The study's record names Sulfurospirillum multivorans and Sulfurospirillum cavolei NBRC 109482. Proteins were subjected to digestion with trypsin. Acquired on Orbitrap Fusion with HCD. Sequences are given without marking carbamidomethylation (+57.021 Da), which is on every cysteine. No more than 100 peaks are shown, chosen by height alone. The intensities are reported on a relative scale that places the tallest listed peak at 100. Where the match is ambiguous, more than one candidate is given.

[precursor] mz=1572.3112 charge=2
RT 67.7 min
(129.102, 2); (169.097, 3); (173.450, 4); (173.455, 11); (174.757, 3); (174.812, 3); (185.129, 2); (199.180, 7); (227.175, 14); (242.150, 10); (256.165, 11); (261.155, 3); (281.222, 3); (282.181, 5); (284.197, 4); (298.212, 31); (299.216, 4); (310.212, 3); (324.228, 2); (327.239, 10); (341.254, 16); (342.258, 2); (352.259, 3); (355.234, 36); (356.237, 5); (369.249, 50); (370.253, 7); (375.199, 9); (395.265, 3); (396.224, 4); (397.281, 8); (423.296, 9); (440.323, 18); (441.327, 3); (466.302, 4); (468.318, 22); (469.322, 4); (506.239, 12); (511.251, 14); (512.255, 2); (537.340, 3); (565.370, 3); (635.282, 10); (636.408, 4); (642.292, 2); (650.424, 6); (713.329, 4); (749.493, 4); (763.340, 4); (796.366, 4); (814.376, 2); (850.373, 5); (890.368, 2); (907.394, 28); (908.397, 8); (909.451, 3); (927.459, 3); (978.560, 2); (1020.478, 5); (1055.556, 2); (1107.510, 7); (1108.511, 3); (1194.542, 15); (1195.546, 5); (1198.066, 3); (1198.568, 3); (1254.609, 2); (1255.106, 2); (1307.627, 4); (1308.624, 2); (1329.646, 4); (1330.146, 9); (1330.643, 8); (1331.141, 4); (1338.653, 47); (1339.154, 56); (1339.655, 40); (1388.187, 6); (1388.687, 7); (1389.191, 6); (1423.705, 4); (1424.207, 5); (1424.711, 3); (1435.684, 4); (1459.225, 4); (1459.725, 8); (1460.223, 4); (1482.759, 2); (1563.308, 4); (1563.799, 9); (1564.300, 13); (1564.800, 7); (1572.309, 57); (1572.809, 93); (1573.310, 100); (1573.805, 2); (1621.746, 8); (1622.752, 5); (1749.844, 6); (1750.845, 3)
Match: LLAAVPAINDMATIKGEQISSIGSQEMNNK
Chance of being right: 99%
Modified residues: none
Theoretical neutral mass: 3142.6002 Da
Error: +2.4 ppm
Intensity explained: 91%
Cleavages seen: 22 of 29
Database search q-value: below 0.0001
Measured neutral mass: 3142.608 Da
Residues the ladder does not order: N9-D10, M11-I14, G16-E17, N29-K30
Identified fragments: y1-H2O = 129.10, int. PA = 169.10, int. LA = 185.13, a2 = 199.18, b2 = 227.18, int. QI = 242.15, int. LAA = 256.17, y2 = 261.16, int. PAI = 282.18, b3 = 298.21, b3 M+1 = 299.22, a4 = 341.25, a4 M+1 = 342.26, int. LAAV = 355.23, int. LAAV M+1 = 356.24, b4 = 369.25, b4 M+1 = 370.25, y3 = 375.20, int. PAIN = 396.22, a5 = 440.32, a5 M+1 = 441.33, b5 = 468.32, b5 M+1 = 469.32, y4 = 506.24, int. PAIND = 511.25, int. PAIND M+1 = 512.26, b6 = 565.37, y5 = 635.28, b7 = 636.41, int. PAINDM = 642.29, b8 = 749.49, y6 = 763.34, y7 = 850.37, y8-NH3 = 890.37, y8 = 907.39, y8 M+1 = 908.40, b10 = 978.56, y9 = 1020.48, y10 = 1107.51, y10 M+1 = 1108.51, y11 = 1194.54, y11 M+1 = 1195.55, y22²⁺ = 1198.07, y22²⁺ M+1 = 1198.57, y23²⁺ = 1254.61, y23²⁺ M+1 = 1255.11, y12 = 1307.63, y12 M+1 = 1308.62, y25-H2O²⁺ = 1329.65, y25-NH3²⁺ = 1330.15, y25-NH3²⁺ M+1 = 1330.64, y25-NH3²⁺ M+2 = 1331.14, y25²⁺ = 1338.65, y25²⁺ M+1 = 1339.15, y25²⁺ M+2 = 1339.66, y26²⁺ = 1388.19, y26²⁺ M+1 = 1388.69, y26²⁺ M+2 = 1389.19, y27²⁺ = 1423.71, y27²⁺ M+1 = 1424.21, y27²⁺ M+2 = 1424.71, y13 = 1435.68, y28²⁺ = 1459.23, y28²⁺ M+1 = 1459.73, y28²⁺ M+2 = 1460.22, precursor-H2O²⁺ = 1563.31, precursor-NH3²⁺ = 1563.80, precursor-NH3²⁺ M+1 = 1564.30, precursor-NH3²⁺ M+2 = 1564.80, precursor²⁺ = 1572.31, precursor²⁺ M+1 = 1572.81, precursor²⁺ M+2 = 1573.31, precursor²⁺ M+3 = 1573.81, y15 = 1621.75, y15 M+1 = 1622.75, y16 = 1749.84, y16 M+1 = 1750.85